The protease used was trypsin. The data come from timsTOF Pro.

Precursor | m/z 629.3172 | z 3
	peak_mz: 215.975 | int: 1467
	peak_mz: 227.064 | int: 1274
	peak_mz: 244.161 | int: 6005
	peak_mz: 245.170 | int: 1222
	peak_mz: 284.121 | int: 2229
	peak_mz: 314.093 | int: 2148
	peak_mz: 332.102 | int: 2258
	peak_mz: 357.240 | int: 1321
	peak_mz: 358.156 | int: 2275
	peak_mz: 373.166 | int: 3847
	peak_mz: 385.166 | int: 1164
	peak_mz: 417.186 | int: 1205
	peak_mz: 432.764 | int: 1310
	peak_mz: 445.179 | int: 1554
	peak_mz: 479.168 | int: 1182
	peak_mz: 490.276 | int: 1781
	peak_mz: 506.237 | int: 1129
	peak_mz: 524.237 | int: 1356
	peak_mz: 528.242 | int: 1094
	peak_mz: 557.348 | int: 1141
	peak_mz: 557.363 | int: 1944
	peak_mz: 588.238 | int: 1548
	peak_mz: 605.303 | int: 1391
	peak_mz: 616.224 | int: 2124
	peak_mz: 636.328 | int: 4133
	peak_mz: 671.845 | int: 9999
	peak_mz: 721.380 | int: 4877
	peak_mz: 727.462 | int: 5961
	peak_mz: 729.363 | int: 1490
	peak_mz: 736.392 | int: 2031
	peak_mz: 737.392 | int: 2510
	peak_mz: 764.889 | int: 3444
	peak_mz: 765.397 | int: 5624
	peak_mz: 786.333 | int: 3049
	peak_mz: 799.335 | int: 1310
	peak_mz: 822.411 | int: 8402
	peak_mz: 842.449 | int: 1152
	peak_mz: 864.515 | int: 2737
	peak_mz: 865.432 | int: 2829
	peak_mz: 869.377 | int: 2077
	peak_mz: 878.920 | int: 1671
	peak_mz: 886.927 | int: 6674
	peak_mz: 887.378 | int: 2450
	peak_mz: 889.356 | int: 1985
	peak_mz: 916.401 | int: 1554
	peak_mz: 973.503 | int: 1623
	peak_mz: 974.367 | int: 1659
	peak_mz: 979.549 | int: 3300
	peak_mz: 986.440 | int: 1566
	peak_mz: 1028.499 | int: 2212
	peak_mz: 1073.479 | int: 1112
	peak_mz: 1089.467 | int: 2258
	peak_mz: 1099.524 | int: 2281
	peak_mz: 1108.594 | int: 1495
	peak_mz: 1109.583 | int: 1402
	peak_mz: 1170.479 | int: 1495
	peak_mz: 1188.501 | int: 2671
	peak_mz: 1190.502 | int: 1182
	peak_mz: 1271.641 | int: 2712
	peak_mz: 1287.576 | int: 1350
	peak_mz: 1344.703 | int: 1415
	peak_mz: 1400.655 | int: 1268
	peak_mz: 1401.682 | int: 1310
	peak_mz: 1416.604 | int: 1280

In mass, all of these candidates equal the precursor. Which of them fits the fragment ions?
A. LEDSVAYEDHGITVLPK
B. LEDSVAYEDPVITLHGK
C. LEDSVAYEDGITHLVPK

Option A. Ion matches (b and y): 16 for A, 13 for B and 14 for C.

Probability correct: 99%
Peak identities: 244.161: y2, 357.240: y3, 557.363: y5, 727.462: y7, 864.515: y8, 432.764: y8^2, 979.549: y9, 490.276: y9^2, 1108.594: y10, 1271.641: y11, 636.328: y11^2, 671.845: y12^2, 721.380: y13^2, 764.889: y14^2, 822.411: y15^2, 886.927: y16^2, 358.156: b3, 445.179: b4, 314.093: int. EDS-18, 332.102: int. EDS, 373.166: int. DSVA, 479.168: int. AYED, 765.397: y14^2 isotope